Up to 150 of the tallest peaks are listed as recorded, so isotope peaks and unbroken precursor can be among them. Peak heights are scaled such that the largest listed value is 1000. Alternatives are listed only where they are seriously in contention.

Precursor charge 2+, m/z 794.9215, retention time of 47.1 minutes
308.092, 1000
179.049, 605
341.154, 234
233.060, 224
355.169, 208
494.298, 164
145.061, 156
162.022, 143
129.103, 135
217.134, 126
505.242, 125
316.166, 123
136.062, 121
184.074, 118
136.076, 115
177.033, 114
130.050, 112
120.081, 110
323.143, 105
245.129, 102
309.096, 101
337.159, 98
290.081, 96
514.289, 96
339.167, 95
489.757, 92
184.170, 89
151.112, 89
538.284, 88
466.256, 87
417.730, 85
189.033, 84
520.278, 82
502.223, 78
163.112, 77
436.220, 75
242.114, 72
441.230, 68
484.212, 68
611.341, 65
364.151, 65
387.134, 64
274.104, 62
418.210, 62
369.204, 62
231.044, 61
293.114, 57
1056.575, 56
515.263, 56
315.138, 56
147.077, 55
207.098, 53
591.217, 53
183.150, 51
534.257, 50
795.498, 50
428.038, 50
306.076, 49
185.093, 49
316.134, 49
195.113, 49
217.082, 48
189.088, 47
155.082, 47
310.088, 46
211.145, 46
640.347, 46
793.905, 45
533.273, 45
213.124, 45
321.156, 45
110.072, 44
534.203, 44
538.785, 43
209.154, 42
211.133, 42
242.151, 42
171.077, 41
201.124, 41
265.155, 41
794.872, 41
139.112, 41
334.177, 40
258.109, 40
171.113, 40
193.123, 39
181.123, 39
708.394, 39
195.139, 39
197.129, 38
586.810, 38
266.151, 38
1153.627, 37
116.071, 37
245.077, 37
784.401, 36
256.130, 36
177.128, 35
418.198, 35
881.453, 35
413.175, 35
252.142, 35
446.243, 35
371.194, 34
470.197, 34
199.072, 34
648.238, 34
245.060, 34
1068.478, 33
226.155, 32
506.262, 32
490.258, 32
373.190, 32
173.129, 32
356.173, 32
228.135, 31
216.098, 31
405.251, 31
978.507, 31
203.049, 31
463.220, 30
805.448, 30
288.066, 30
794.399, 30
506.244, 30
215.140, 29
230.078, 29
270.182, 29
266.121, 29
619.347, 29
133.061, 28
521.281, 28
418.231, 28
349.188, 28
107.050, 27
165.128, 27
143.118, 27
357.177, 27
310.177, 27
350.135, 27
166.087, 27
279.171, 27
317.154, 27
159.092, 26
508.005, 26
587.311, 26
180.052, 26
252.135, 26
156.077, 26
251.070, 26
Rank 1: SGPPPPPPGPPPPPIST
Confidence in the match: probable
Other candidates: none
Molecular formula: C75H113N17O21
Intensity explained: 11%
Cleavages seen: 10 of 16
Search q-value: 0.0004
Protein: Adenylyl cyclase-associated protein 1 (Cap1, P40124)
Position in protein: 227-243
Taxon: Mus musculus
Measured neutral mass: 1587.828 Da
Order taken from the database: S1-G2, P7-G9, P13-I15, S16-T17
Peaks accounted for: b2 = 145.061, y2-H2O = 189.088, y2 = 207.098, b3 = 242.114, b4-H2O = 321.156, b4 = 339.167, b5-H2O = 418.210, b5 = 436.220, y5 = 514.289, b6-H2O = 515.263, b6 = 533.273, y6 = 611.341, y7 = 708.394, b9 = 784.401, y8 = 805.448, b10 = 881.453, b11 = 978.507, y11 = 1056.575, y12 = 1153.627

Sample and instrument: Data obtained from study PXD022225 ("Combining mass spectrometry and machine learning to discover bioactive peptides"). The sample comes from Mus musculus. Peptidome map of seven metabolically active mouse tissues (liver, muscle, ileum, brain, pancreas, epididymal and subcutaneous fat) from four diabetes-research mouse groups: leptin receptor-deficient db/db versus db/+ on C57BL/KS, and C57BL/6J on low-fat versus high-fat diet, with 12 animals per group. The data were used to train a machine learning model that ranks candidate bioactive peptides, some of which were then tested for function. Data were acquired on peptides that had not been treated with a protease. Peptides were fragmented with HCD.